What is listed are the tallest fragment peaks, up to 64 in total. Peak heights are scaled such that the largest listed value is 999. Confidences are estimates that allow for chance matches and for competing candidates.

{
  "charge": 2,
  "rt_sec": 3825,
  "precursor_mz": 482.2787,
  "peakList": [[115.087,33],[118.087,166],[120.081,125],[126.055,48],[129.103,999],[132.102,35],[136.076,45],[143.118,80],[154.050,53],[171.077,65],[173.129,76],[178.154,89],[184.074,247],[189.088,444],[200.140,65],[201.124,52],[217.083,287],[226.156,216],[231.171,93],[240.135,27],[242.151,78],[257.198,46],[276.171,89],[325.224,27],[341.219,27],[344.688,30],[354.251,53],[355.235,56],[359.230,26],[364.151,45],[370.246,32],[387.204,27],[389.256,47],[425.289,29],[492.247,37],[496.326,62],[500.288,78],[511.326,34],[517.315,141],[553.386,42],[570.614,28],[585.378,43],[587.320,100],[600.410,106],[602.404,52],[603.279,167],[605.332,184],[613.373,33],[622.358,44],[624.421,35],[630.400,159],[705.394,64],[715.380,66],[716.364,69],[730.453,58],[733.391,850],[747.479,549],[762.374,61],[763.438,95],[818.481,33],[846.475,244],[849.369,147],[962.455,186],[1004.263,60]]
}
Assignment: SEFKIQIV
How sure: 99%
Next best: nothing close
Elemental formula: C45H74N10O13
Calculated mass: 962.5437 Da
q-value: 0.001
Source protein: Protein unc-79 homolog (UNC79, Q9P2D8)
Protein positions: 1827-1834
Taxon: Homo sapiens
Order not fixed by the main ion series: S1-E2
Peak identities: y1 at 118.087, Imm-F at 120.081, a2 at 189.088, b2 at 217.083, y2 at 231.171, IQ internal at 242.151, FK internal at 276.171, y3-18 at 341.219, IQI internal at 355.235, y3 at 359.230, b3 at 364.151, KIQ internal at 370.246, FKI internal at 389.256, b4 at 492.247, FKIQ internal at 517.315, b5-18 at 587.320, y5 at 600.410, b5 at 605.332, a6 at 705.394, b6-18 at 715.380, b6-17 at 716.364, y6-17 at 730.453, b6 at 733.391, y6 at 747.479, a7 at 818.481, b7 at 846.475

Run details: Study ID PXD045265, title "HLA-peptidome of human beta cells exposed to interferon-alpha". Species sampled: Homo sapiens. HLA-I immunoprecipitation with W6/32 antibody, peptides eluted in 10% acetic acid, fractionated by RP-HPLC (odd/even pools), analysed on Ultimate 3000 RSLCnano with Fusion Lumos, C18 column, DDA, label-free. No protease was used to prepare these peptides.